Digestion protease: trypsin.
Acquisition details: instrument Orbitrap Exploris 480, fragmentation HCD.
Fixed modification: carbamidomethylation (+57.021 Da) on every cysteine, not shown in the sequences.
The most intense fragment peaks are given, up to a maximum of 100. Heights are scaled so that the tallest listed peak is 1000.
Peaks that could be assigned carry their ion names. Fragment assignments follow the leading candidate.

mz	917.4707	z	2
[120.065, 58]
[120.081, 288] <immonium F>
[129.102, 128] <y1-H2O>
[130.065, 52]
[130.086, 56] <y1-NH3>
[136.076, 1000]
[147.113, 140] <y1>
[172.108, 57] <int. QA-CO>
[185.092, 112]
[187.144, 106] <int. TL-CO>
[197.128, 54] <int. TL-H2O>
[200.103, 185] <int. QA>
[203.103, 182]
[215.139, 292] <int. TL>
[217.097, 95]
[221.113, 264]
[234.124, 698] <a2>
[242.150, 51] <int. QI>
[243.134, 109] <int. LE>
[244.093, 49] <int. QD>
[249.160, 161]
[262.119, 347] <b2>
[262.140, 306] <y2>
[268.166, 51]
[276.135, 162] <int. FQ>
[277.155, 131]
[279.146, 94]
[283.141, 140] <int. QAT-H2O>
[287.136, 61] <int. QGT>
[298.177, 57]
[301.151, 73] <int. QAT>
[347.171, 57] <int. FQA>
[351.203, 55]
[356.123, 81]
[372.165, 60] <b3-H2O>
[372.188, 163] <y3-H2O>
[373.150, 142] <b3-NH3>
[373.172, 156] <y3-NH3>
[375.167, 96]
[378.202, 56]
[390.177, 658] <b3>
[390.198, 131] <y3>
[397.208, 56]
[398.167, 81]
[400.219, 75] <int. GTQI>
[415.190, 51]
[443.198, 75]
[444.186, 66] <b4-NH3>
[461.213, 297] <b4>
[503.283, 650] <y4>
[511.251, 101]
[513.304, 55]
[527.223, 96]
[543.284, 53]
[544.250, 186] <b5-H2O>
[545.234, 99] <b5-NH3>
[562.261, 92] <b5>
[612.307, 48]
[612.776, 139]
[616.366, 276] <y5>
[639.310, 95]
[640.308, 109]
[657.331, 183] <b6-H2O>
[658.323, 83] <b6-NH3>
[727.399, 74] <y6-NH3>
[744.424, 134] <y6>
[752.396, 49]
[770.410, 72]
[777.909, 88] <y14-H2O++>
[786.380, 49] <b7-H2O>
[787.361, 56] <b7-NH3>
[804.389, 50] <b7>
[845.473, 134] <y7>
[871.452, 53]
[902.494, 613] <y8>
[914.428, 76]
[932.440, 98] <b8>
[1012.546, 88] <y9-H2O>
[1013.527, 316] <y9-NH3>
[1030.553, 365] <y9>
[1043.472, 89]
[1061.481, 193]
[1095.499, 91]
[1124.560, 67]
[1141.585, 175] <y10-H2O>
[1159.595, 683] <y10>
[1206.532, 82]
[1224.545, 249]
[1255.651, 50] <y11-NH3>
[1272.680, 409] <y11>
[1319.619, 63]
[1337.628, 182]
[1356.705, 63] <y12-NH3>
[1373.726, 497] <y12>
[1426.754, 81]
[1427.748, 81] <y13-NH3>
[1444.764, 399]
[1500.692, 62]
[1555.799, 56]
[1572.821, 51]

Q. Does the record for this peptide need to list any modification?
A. The answer is no.

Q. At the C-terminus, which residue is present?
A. That is lysine (K).

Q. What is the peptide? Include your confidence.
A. NFQATLEQGTQILQDK (prob. 99%)

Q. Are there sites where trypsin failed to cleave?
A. The peptide contains none.